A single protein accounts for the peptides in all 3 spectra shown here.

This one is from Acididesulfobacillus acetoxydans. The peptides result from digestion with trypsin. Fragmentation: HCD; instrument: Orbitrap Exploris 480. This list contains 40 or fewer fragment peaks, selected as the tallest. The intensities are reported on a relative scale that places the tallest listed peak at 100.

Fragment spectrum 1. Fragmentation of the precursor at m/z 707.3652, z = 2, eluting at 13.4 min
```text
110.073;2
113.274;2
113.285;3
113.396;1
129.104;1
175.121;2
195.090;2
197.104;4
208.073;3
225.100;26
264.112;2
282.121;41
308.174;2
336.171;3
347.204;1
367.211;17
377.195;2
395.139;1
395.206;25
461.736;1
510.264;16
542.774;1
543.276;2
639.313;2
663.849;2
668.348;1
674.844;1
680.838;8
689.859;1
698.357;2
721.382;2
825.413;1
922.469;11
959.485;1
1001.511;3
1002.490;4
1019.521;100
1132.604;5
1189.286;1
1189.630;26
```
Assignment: SHGLPPSVYETAR
Confidence: almost certain
Ion assignments: 110.073 is H immonium, 175.121 is y1, 195.090 is HG internal, 197.104 is a2, 225.100 is b2, 264.112 is b3-H2O, 282.121 is b3, 308.174 is HGL internal, 347.204 is y3, 367.211 is a4, 377.195 is b4-H2O, 395.206 is b4, 461.736 is y8(2+), 510.264 is y9(2+), 639.313 is y5, 663.849 is y12(2+), 698.357 is precursor-H2O(2+), 825.413 is y7, 922.469 is y8, 1001.511 is y9-H2O, 1002.490 is y9-NH3, 1019.521 is y9, 1132.604 is y10, 1189.630 is y11

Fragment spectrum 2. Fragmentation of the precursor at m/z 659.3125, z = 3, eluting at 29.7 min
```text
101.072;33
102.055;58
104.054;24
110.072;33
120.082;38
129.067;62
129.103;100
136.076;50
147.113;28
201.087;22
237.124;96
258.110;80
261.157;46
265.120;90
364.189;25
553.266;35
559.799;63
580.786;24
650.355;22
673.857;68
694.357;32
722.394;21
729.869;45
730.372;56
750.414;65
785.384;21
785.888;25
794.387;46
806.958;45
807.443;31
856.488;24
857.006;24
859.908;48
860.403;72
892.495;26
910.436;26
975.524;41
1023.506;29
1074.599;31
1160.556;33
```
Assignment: AGEMEAVQHLEEVYENK
Confidence: almost certain
Ion assignments: 101.072 is a2, 102.055 is E immonium, 104.054 is M immonium, 110.072 is H immonium, 129.067 is b2, 129.103 is y1-H2O, 136.076 is Y immonium, 147.113 is y1, 258.110 is b3, 261.157 is y2, 553.266 is y4, 580.786 is y9(2+), 694.357 is y11(2+), 729.869 is y12(2+), 730.372 is y12(2+) 13C, 785.384 is y13-H2O(2+), 785.888 is y13-H2O(2+) 13C, 794.387 is y13(2+), 859.908 is y14(2+), 860.403 is y14(2+) 13C, 1023.506 is y8, 1160.556 is y9

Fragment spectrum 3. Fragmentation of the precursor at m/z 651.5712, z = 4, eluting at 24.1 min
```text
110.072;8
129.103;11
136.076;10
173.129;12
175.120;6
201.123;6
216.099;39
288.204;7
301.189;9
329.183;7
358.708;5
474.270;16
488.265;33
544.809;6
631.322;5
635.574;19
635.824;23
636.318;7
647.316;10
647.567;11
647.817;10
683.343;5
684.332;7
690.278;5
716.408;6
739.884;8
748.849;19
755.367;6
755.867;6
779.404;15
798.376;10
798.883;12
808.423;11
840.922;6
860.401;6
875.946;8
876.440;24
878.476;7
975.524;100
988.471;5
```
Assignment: RAGEM(+15.99)EAVQHLEEVYENKGEIR
Confidence: almost certain
Ion assignments: 110.072 is H immonium, 136.076 is Y immonium, 175.120 is y1, 288.204 is y2, 358.708 is y6(2+), 474.270 is y4, 635.574 is precursor-CH4SO(4+), 635.824 is precursor-CH4SO(4+) 13C, 647.316 is precursor-NH3(4+), 647.567 is precursor-NH3(4+) 13C, 647.817 is precursor-NH3(4+) 13C2, 683.343 is y11(2+), 684.332 is b12(2+), 690.278 is b6, 716.408 is y6, 739.884 is y12(2+), 748.849 is b13(2+), 798.376 is b14(2+), 798.883 is b14(2+) 13C, 808.423 is y13(2+), 860.401 is b8, 988.471 is b9
Apparently also in the isolation window: SGALPVSMTIAEK, charge 2, m/z 652.35; its peaks: 216.099 is b3, 329.183 is b4, 779.404 is y7, 878.476 is y8, 975.524 is y9

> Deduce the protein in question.
4-hydroxy-3-methylbut-2-enyl diphosphate reductase (ispH, A0A8S0WGN4).

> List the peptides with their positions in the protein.
SHGLPPSVYETAR (71-83), RAGEMEAVQHLEEVYENKGEIR (395-416), AGEMEAVQHLEEVYENK (396-412).

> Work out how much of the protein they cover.
Of 692 residues, they cover 35 (5%).